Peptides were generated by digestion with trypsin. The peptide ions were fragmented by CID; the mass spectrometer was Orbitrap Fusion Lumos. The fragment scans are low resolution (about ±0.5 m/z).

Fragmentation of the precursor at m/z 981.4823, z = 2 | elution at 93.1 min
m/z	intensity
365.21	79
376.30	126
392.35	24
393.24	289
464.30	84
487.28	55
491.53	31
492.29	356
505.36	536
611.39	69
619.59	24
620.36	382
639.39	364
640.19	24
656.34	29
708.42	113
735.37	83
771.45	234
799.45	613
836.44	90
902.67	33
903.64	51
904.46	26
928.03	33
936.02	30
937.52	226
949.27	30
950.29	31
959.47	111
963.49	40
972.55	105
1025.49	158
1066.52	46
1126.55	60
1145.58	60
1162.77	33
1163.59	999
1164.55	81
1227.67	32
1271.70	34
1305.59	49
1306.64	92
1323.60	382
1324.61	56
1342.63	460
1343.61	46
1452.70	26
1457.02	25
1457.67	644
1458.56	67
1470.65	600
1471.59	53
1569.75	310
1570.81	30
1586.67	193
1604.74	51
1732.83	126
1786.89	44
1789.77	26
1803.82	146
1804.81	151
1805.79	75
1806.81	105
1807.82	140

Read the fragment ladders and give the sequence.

The precursor appears at m/z 981.4823 with charge 2+; its neutral mass is 1960.950 Da.

y fragments, read from the C-terminus, starting with one water and one proton (19.018):
y1 376.30: +357.28 = K(+229.16)
y2 505.36: +129.06 = E
y3 620.36: +115.00 = D
y4 735.37: +115.01 = D
y5 836.44: +101.07 = T
y6 937.52: +101.08 = T
y7 1066.52: +129.00 = E
y8 1163.59: +97.07 = P
y9 1323.60: +160.01 = C(+57.02)
y10 1470.65: +147.05 = F
y11 1569.75: +99.10 = V
Going from the last y ion to the whole peptide (MH+): 392.21 = Y with the terminal +229.16

b series, N-terminal end first, starting from the mass of a proton (1.007):
b1 393.24: +392.23 = Y with the terminal +229.16
b2 492.29: +99.05 = V
b3 639.39: +147.10 = F
b4 799.45: +160.06 = C(+57.02)
b6 1025.49: +226.04 = tentatively E + P, or L/I + L/I, order unknown
b7 1126.55: +101.06 = T
b8 1227.67: +101.12 = T
b9 1342.63: +114.96 = D
b10 1457.67: +115.04 = D
b11 1586.67: +129.00 = E
Gap from the last b ion to MH+ - H2O: 357.28 = K(+229.16)

This spectrum was matched to (tmt)-YVFC(cam)PETTDDEK(tmt), which has a computed mass of 1960.949 Da.

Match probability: 0.99
What each peak is: a1 = 365.21; y1 = 376.30; b1 = 393.24; a2 = 464.30; y2-H2O = 487.28; b2 = 492.29; y2 = 505.36; a3 = 611.39; y3 = 620.36; b3 = 639.39; y4 = 735.37; a4 = 771.45; b4 = 799.45; y5 = 836.44; y6 = 937.52; precursor-H2O²⁺ = 972.55; b6 = 1025.49; y7 = 1066.52; b7 = 1126.55; y8-H2O = 1145.58; y8 = 1163.59; y8 13C = 1164.55; b8 = 1227.67; y9-H2O = 1305.59; y9-NH3 = 1306.64; y9 = 1323.60; b9 = 1342.63; b9 13C = 1343.61; y10-H2O = 1452.70; b10 = 1457.67; b10 13C = 1458.56; y10 = 1470.65; y10 13C = 1471.59; y11 = 1569.75; y11 13C = 1570.81; b11 = 1586.67